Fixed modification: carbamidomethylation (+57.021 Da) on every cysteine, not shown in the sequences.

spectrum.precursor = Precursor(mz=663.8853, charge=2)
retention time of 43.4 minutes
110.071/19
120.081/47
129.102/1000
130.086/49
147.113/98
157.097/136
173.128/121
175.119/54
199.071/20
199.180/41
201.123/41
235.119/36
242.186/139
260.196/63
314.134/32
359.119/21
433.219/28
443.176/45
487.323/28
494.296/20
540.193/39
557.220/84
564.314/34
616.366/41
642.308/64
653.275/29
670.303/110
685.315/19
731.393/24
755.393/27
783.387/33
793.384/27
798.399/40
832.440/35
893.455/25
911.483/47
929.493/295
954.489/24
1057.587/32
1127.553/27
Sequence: [+43.0058]-ILKPTDENLLK 99%
Mods: carbamylation on the N-terminus
Elemental formula: C59H103N15O19
Monoisotopic mass: 1325.7555 Da
Mass error: +0.4 ppm
Share of listed intensity explained: 74%
Cleavages seen: 10 of 10
From protein: Large ribosomal subunit protein uL15m (MRPL15, Q9P015)
Species: Homo sapiens
Observed mass: 1325.756 Da
Assignments:
129.102: a1
130.086: y1-NH3
147.113: y1
157.097: b1
242.186: a2
260.196: y2
314.134: internal-PTD
359.119: internal-DEN
443.176: internal-PTDE
487.323: y4
557.220: internal-PTDEN
616.366: y5
670.303: internal-PTDENL
731.393: y6
832.440: y7
911.483: y8-H2O
929.493: y8
954.489: b8
1057.587: y9

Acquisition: This one is from Homo sapiens. Sample conditions: clinical group: histologically normal; time: adult; material: CD4+ T cells; extract: basic reversed-phase peptide fractionation; method: basic reversed-phase fractionation, LTQ Orbitrap Velos; fraction: 10. Proteolysis: trypsin. Precursors were fragmented using HCD.